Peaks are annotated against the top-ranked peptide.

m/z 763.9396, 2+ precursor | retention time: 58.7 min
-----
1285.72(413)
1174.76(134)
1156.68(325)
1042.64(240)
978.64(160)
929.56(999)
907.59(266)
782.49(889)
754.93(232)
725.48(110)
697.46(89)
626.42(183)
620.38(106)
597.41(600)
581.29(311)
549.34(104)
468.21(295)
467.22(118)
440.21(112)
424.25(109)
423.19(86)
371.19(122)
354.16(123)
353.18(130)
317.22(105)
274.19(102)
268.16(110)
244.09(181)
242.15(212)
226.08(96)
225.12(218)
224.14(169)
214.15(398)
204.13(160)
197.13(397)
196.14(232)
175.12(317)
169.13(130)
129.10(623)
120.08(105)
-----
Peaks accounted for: 929.56 y8, 782.49 y7, 597.41 y5, 1285.72 y11, 214.15 a2, 1156.68 y10, 175.12 y1, 581.29 b5-NH3, 468.21 b4-NH3, 1042.64 y9, 754.93 precursor-H2O(2+), 225.12 b2-NH3, 242.15 b2, 244.09 internal EN, 224.14 b2-H2O, 353.18 b3-H2O, 354.16 b3-NH3, 371.19 b3, 467.22 b4-H2O, 120.08 F immonium, 274.19 y2, 226.08 internal EN-H2O
Matches:
* QLENLFGQPLLVR (prob. 0.99)
Modified residues: none
Precursor mass error: +2.0 ppm
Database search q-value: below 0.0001
Precursor neutral mass: 1525.865 Da
Order not fixed by the main ion series: Q1-L2, G7-Q8, P9-L11

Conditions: The protease used was trypsin. Data were collected with HCD fragmentation on Q Exactive.